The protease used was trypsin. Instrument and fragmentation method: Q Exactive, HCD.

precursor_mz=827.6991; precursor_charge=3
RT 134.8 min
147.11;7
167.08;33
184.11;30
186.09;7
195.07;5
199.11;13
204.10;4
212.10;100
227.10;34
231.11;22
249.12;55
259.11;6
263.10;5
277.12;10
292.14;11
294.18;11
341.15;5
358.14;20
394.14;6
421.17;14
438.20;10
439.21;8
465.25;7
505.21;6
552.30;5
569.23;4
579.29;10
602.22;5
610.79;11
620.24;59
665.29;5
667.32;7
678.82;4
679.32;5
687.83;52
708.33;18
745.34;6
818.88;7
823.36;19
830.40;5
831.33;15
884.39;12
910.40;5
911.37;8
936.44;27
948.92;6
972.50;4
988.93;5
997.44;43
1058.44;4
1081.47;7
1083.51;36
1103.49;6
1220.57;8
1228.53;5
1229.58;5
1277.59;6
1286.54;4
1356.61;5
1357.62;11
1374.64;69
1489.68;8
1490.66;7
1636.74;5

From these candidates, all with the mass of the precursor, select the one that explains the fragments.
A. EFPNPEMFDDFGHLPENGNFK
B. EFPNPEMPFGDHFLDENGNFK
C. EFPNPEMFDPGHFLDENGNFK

Option: C; peptide: EFPNPEMFDPGHFLDENGNFK. The matched b and y ions number 15 for A, 16 for B and 21 for C.

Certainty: firm, 99%
Peak annotations:
int PN	212.10
y12	1374.64
int PEMFD	620.24
a2	249.12
y12++	687.83
y17++	997.44
y9	1083.51
int PE	227.10
int PN-CO	184.11
y8	936.44
int PEM	358.14
y7	823.36
y6	708.33
int PE-CO	199.11
y15++	884.39
y2	294.18
y10++	610.79
int PGH	292.14
y12-NH3	1357.62
b2	277.12
int PNPE	438.20
y5	579.29
y10	1220.57
y13	1489.68
int PGHF	439.21
y4	465.25
int PGHFLD	667.32
y1	147.11
y14++	818.88
y11	1277.59
y16++	948.92
int MFD	394.14
y13++	745.34
b2-H2O	259.11
int PEMF	505.21
int NPE	341.15
y12-H2O++ iso1	679.32
y17-NH3++	988.93
y14	1636.74
int PGHFL	552.30
int FD	263.10
y12-H2O++	678.82